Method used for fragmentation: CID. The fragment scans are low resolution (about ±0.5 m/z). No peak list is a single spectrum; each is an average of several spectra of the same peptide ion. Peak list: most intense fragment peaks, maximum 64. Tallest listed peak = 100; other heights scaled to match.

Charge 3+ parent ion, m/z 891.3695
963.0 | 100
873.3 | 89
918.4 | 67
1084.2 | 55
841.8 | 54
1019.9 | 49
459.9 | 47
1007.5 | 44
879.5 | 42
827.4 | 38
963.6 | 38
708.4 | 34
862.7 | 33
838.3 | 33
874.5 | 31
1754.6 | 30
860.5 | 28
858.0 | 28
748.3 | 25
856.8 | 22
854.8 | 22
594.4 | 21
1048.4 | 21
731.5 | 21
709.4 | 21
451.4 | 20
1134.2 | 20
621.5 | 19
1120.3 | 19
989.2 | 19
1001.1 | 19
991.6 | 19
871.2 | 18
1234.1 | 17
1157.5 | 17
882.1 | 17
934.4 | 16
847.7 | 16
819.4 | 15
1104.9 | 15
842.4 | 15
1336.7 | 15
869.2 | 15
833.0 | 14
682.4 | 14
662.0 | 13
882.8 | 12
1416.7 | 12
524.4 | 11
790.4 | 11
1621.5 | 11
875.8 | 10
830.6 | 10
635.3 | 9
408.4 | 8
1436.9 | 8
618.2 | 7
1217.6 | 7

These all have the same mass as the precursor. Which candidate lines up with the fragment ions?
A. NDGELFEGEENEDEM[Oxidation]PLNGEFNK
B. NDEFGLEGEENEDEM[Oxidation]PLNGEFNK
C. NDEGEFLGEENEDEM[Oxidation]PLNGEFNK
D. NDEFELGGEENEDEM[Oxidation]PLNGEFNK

D fits best. Matched b and y ions: 12 for A, 14 for B, 13 for C and 18 for D.

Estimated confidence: 99%
Assigned peaks: y3 408.4, y5 594.4, y6 708.4, y8 918.4, y8 2+ 459.9, y14 2+ 841.8, y16 2+ 934.4, y17 2+ 963.0, y18 2+ 1019.9, y19 2+ 1084.2, y20 2+ 1157.5, b5 635.3, b6 748.3, b9 991.6, b10 1120.3, b12 2+ 682.4, b15 1754.6, y9-NH3 1048.4, b11-NH3 1217.6